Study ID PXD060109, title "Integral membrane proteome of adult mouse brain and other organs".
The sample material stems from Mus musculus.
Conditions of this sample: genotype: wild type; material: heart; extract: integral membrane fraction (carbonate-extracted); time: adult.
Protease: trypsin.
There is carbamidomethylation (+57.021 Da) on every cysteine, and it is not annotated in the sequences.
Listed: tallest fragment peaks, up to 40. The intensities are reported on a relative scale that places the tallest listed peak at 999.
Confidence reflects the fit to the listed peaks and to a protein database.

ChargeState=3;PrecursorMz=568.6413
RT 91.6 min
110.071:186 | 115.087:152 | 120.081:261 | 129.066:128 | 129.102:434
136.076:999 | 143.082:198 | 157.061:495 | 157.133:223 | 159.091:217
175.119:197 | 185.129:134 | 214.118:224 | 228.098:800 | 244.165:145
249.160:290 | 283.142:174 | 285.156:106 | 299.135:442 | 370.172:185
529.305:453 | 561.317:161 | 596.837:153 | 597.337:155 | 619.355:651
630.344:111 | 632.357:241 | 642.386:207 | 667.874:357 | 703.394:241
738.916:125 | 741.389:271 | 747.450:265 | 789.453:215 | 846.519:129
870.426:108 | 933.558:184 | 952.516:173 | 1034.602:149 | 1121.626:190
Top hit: (fo)-QAAAAAASTSVKPIFSR
Confidence in the match: 0.90
Lower-ranked matches: none found
Calculated monoisotopic mass: 1702.9002 Da
Bond coverage: 13 of 16
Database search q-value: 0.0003
From protein: NADH dehydrogenase [ubiquinone] 1 alpha subcomplex subunit 6 (Ndufa6, Q9CQZ5)
Residues: 10-26
Taxon: Mus musculus
Order taken from the database: P13-S16
Assignments: b2 at 228.098, y5 at 619.355, b1 at 157.061, b3 at 299.135, y13++ at 667.874, y6 at 747.450, imm. F at 120.081, y12++ at 632.357, y14++ at 703.394, internal-AAA at 214.118, internal-AA at 143.082, y1 at 175.119, y10 at 1121.626, b4 at 370.172, y8 at 933.558, y10++ at 561.317, y11++ 13C at 597.337, y11++ at 596.837, internal-AA-CO at 115.087, y9 at 1034.602, y7 at 846.519, a1 at 129.066, y15++ at 738.916, internal-AAAA at 285.156